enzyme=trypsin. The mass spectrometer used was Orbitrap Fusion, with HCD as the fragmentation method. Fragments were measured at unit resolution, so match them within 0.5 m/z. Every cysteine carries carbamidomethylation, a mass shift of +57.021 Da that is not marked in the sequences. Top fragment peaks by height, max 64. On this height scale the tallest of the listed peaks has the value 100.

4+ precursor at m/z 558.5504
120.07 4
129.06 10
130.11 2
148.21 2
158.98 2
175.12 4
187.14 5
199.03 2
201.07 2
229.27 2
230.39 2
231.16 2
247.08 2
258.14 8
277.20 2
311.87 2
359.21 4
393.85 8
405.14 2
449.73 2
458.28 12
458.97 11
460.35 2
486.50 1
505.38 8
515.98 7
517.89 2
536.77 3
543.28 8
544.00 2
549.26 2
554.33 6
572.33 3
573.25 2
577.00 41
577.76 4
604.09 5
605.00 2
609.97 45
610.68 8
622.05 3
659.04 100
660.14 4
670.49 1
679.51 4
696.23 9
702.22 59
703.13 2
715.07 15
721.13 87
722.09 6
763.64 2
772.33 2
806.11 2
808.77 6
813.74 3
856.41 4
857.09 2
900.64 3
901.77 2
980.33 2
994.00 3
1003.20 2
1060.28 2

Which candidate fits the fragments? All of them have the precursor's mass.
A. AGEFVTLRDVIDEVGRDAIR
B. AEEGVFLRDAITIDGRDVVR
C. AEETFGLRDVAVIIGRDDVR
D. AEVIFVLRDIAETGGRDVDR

Answer: A, AGEFVTLRDVIDEVGRDAIR.

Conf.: 99%
Fragment matches: 659.04 b12^2 or y17^3; 721.13 y19^3; 609.97 y16^3; 577.00 y15^3; 458.28 y8^2; 129.06 b2; 543.28 y14^3; 258.14 b3; 393.85 y7^2; 505.38 y13^3; 515.98 y9^2; 554.33 p-18^4; 175.12 y1; 359.21 y3; 120.07 immonium F; 679.51 y12^2; 572.33 y10^2; 622.05 y11^2; 405.14 b4